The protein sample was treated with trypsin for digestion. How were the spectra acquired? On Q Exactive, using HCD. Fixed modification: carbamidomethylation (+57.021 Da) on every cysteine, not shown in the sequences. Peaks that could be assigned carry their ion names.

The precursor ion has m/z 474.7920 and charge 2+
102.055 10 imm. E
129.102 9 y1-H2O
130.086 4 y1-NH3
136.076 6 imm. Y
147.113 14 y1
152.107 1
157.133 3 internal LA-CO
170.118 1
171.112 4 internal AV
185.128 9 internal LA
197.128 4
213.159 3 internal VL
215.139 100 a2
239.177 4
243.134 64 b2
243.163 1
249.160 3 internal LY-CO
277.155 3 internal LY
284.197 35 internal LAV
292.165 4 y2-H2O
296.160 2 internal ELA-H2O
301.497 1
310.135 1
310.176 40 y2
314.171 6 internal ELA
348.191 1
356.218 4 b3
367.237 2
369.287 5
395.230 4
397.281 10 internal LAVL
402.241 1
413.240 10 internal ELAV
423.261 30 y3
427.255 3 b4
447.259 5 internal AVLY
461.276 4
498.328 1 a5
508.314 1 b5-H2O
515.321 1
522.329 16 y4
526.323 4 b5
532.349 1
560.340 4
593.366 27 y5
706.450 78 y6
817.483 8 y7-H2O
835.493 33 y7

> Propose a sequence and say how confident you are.
LELAVLYK
Match confidence: 0.99

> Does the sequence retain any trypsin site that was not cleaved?
Missed sites: 0.

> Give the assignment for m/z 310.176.
The signal at m/z 310.176 corresponds to y2, namely the last 2 residues (YK), charge 1+.

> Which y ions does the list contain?
y1, y2, y3, y4, y5, y6 and y7.

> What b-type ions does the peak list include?
b2, b3, b4 and b5.